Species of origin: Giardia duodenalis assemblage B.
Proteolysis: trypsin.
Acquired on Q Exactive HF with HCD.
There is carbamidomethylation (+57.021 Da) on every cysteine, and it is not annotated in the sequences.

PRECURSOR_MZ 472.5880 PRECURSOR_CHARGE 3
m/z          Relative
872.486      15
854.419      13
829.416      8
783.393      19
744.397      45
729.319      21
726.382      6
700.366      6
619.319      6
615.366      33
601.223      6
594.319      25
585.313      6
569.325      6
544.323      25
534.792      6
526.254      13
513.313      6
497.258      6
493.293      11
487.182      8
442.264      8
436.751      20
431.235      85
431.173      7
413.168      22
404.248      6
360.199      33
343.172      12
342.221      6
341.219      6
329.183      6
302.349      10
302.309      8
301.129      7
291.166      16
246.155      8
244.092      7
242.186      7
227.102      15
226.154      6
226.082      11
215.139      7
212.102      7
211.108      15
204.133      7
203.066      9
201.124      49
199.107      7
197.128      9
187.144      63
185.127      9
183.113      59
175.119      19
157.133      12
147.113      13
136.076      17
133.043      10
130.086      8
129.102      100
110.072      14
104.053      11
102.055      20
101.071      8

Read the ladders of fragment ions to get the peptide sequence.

The uncharged mass of the precursor at m/z 472.5880 (3+) is 1414.742 Da.

y series, read from the C-terminus, starting from water plus a proton (19.018):
y1 175.119: +156.101 = R
y2 246.155: +71.036 = A
y3 360.199: +114.044 = N
y4 431.235: +71.036 = A
y5 544.323: +113.088 = L/I
y6 615.366: +71.043 = A
y7 744.397: +129.031 = E
y8 872.486: +128.089 = K
MH+ minus the last y ion: 543.26 = residues left unassigned

Sequence with mass gaps: [543.26]KEALANAR. I and L are not distinguished.

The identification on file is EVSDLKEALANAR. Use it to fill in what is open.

EVSDL accounts for the 543.26 gap (calc. 543.254).
Its calculated mass is 1414.742 Da, and the precursor gives 1414.742.

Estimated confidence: 99%
Peak annotations:
y1+ +R	175.119
y2+ +A	246.155
y3+ +N	360.199
y4+ +A	431.235
y5+ +L	544.323
y6+ +A	615.366
y7+ +E	744.397
y8+ +K	872.486
y8++	436.751
y9++ +L	493.293
y11++ +SD	594.319
b4+	431.173
y3-NH3+	343.172
y7-H2O+	726.382
y11-H2O++	585.313
b2-H2O+	211.108
b4-H2O+	413.168
b5-H2O+	526.254
b7-H2O+	783.393
b8-H2O+	854.419
a1+	102.055
a2+	201.124
int AL-CO	157.133
int AL	185.127
int SD	203.066
int LK	242.186
int KEA	329.183
int LKEA	442.264